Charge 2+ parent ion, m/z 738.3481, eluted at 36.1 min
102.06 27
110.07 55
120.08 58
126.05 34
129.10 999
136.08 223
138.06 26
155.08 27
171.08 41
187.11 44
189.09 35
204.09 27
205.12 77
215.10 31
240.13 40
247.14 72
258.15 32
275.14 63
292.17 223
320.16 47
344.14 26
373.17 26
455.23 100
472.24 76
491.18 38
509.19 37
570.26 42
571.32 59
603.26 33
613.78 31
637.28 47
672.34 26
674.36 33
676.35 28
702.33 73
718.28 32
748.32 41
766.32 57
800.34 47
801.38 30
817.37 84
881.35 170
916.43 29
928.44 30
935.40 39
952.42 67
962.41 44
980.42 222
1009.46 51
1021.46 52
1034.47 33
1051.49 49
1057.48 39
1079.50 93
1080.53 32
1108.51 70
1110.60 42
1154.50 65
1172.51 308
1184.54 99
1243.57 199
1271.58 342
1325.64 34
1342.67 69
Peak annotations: 205.12 y2, 676.35 y6, 1021.46 y9, 1184.54 y10, 292.17 b2, 455.23 b3, 570.26 b4, 928.44 b7, 1057.48 b8, 1172.51 b9, 1271.58 b10, 187.11 y2-H2O, 275.14 b2-NH3, 1154.50 b9-H2O, 344.14 int. EDV, 373.17 int. KED, 472.24 int. KEDV, 509.19 int. YDTE, 102.06 imm(E), 136.08 imm(Y)
Potential peptides:
* YKYDTEKEDVVS - 99%
PTMs: none; Formula: C65H98N14O25; Theoretical neutral mass: 1474.6828 Da; Precursor error: -0.8 ppm; Share of listed intensity explained: 36%; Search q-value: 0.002; Observed mass: 1474.682 Da; Stretches of unproven order: Y1-K2, T5-E6, V11-S12

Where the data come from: In terms of species, the sample is from Homo sapiens. Sample details: material: tooth enamel (archaeological remains). No protease was used to prepare these peptides. Instrument used: Q Exactive.